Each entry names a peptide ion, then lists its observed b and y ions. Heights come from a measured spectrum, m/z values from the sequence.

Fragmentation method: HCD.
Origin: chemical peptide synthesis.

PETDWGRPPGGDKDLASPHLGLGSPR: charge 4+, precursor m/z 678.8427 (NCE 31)
175.119, 12 = y1
227.103, 90 = b2
272.172, 6 = y2
328.150, 18 = b3
359.204, 5 = y3
416.225, 19 = y4
418.741, 17 = y8++
421.693, 5 = b7++
443.177, 27 = b4
467.267, 44 = y9++
510.783, 13 = y10++
529.309, 10 = y5
546.301, 7 = y11++
586.331, 80 = y6
602.844, 16 = y12++
624.331, 5 = y19+++
626.299, 7 = b18+++
633.281, 3 = b12++
671.985, 24 = b19+++
695.371, 32 = y21+++
697.328, 4 = b13++
699.415, 46 = y7
709.680, 16 = b20+++
724.404, 7 = y14++
728.687, 4 = b21+++
754.842, 9 = b14++
757.398, 50 = y22+++
766.382, 5 = b22+++
795.740, 26 = y23+++
829.423, 100 = y24+++
836.474, 9 = y8
842.379, 9 = b7
872.437, 39 = y25+++
887.466, 6 = y18++
890.418, 9 = b17++
933.526, 23 = y9
935.992, 13 = y19++
1020.559, 12 = y10
1091.596, 8 = y11

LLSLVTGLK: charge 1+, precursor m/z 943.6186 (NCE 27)
147.113, 6 = y1
314.207, 13 = b3
317.218, 27 = y3
418.266, 100 = y4
427.292, 15 = b4
517.334, 36 = y5
526.360, 17 = b5
627.408, 13 = b6
630.419, 16 = y6
684.429, 48 = b7
717.451, 37 = y7
797.513, 29 = b8
830.535, 6 = y8

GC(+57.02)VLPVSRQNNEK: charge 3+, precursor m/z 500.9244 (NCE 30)
147.113, 7 = y1
218.059, 29 = b2
276.155, 1 = y2
317.128, 10 = b3
390.198, 1 = y3
438.220, 2 = y7++
487.754, 2 = y8++
527.265, 4 = b5
536.281, 100 = y9++
592.823, 48 = y10++
613.309, 1 = b11++
642.357, 30 = y11++
788.401, 5 = y6
875.433, 5 = y7
974.501, 4 = y8
1071.554, 13 = y9

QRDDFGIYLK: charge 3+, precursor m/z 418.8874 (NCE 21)
147.113, 19 = y1
212.134, 7 = y3++
258.114, 20 = b4++
260.197, 17 = y2
268.676, 8 = y4++
285.167, 2 = b2
297.186, 8 = y5++
331.648, 8 = b5++
360.159, 14 = b6++
370.721, 6 = y6++
416.701, 2 = b7++
423.260, 95 = y3
515.221, 75 = b4
536.344, 29 = y4
563.798, 6 = y9++
593.366, 100 = y5
662.289, 14 = b5
719.311, 48 = b6
740.434, 8 = y6
832.395, 7 = b7
995.458, 2 = b8

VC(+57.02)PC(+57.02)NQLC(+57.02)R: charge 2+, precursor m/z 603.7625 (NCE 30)
175.119, 3 = y1
260.106, 23 = b2
335.150, 3 = y2
425.687, 2 = y6++
448.234, 3 = y3
474.213, 60 = y7++
554.228, 11 = y8++
576.292, 2 = y4
690.335, 10 = y5
850.366, 8 = y6
947.419, 100 = y7
1107.449, 1 = y8